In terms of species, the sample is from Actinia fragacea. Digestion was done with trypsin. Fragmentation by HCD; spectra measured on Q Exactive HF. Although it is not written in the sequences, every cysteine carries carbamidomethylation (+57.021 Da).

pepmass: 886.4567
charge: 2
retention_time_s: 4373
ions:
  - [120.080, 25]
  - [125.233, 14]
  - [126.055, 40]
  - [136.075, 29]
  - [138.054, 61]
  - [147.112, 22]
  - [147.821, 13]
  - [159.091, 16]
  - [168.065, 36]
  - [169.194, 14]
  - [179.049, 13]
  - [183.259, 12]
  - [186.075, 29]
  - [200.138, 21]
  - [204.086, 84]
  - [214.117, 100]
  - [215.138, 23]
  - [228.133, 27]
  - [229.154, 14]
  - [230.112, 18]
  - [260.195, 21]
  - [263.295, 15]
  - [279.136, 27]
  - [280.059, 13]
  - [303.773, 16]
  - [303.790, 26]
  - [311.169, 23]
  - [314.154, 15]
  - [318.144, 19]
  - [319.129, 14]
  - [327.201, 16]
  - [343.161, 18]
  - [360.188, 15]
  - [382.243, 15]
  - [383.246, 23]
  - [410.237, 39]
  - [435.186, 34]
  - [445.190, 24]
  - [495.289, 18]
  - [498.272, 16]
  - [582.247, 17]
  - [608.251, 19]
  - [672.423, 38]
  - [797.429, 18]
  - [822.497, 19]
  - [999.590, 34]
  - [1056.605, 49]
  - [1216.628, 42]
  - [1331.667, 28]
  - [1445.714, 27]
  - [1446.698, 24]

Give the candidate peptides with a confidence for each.
VNLNDCGPMVLDALIK (very strong)

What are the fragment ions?
y1 at 147.112; b2 at 214.117; y2 at 260.195; b3 at 327.201; LND internal at 343.161; y6 at 672.423; y9 at 999.590; y10 at 1056.605; y11 at 1216.628; y12 at 1331.667; y13 at 1445.714

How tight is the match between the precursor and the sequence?
Error in ppm: -1.1 (calculated m/z 886.4577).

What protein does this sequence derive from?
Succinate dehydrogenase [ubiquinone] iron-sulfur subunit, mitochondrial (LOC116303256, A0A6P8IP57, Actinia tenebrosa), residues 64 to 79.

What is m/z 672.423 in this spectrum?
The ion y6 gives the peak at m/z 672.423; it corresponds to the last 6 residues (LDALIK), charge 1+.